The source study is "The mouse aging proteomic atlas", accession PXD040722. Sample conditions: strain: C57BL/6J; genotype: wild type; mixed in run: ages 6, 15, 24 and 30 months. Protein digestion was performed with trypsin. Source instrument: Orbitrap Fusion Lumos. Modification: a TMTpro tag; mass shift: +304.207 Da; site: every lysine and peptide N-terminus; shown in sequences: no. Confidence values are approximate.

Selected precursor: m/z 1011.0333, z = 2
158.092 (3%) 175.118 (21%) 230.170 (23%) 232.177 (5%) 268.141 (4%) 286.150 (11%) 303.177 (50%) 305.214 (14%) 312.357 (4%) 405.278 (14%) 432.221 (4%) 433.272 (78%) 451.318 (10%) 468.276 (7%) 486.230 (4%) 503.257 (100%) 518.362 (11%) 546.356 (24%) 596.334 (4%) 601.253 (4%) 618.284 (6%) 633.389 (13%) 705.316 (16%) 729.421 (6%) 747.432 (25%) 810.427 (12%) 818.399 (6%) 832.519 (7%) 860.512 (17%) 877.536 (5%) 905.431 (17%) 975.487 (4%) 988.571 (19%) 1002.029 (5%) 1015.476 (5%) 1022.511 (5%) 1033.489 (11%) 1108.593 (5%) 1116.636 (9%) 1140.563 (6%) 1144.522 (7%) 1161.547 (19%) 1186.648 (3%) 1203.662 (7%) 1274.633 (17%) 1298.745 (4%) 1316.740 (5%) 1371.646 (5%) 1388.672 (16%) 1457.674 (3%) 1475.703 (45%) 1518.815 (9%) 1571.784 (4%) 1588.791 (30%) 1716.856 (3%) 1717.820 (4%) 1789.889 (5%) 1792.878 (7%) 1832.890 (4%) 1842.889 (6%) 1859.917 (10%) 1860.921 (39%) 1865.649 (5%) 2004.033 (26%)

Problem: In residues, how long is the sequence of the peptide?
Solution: A total of 15 residues.

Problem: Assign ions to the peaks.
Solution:
- 175.118: y1 +R
- 303.177: y2 +Q
- 432.221: y3 +E
- 503.257: y4 +A
- 618.284: y5 +D
- 705.316: y6 +S
- 818.399: y7 +I
- 905.431: y8 +S
- 1033.489: y9 +Q
- 1161.547: y10 +Q
- 1274.633: y11 +L
- 1388.672: y12 +N
- 1475.703: y13 +S
- 1588.791: y14 +I
- 433.272: b1 +Q
- 546.356: b2 +I
- 633.389: b3 +S
- 747.432: b4 +N
- 860.512: b5 +L
- 988.571: b6 +Q
- 1116.636: b7 +Q
- 1203.662: b8 +S
- 1316.740: b9 +I
- 1518.815: b11 +SD
- 158.092: y1-NH3
- 286.150: y2-NH3
- 486.230: y4-NH3
- 601.253: y5-NH3
- 1015.476: y9-H2O
- 1144.522: y10-NH3
- 1371.646: y12-NH3
- 729.421: b4-H2O
- 1298.745: b9-H2O
- 405.278: a1
- 518.362: a2
- 832.519: a5
- 1002.029: prec-H2O++
- 305.214: whole tag

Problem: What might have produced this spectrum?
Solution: QISNLQQSISDAEQR, confident

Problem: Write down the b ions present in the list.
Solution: b1, b2, b3, b4, b5, b6, b7, b8, b9 and b11.

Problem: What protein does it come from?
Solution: Keratin, type II cytoskeletal 1 (KRT1, P04264, Homo sapiens), residues 418 to 432.

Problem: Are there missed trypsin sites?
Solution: No missed cleavages.